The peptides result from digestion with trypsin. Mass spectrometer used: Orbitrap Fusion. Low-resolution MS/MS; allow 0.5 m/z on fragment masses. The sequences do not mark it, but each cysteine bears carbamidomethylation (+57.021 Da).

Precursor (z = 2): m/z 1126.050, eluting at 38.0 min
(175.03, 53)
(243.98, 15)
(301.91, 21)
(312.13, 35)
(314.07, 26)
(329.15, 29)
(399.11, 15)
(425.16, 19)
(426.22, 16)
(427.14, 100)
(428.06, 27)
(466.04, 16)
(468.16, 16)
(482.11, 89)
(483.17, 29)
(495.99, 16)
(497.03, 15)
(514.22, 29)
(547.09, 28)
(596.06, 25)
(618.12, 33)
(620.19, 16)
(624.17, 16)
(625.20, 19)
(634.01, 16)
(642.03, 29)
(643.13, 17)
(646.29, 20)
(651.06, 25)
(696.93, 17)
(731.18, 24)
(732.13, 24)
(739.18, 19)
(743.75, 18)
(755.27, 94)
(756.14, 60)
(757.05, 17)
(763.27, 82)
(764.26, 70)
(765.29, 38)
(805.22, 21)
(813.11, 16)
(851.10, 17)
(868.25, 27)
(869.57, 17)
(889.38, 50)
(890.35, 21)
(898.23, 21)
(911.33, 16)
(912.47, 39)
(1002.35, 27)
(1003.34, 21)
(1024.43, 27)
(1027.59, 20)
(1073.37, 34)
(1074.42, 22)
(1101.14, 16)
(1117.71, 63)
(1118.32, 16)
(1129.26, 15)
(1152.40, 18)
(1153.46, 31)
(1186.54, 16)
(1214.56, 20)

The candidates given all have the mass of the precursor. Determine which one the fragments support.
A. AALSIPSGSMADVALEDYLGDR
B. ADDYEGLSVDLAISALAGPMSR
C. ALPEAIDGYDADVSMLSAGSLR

ADDYEGLSVDLAISALAGPMSR, listed as B. Matched b and y fragment ions: 4 for A, 12 for B and 2 for C.

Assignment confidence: very strong
Labelled peaks: 175.03 y1 | 243.98 y2-H2O | 301.91 b3 | 547.09 y5 | 618.12 y6 | 651.06 b6 | 731.18 y7 | 851.10 b8 | 889.38 y9 | 890.35 y9+i | 1002.35 y10 | 1003.34 y10+i | 1073.37 y11 | 1074.42 y11+i | 1117.71 precursor-NH3^2 | 1186.54 y12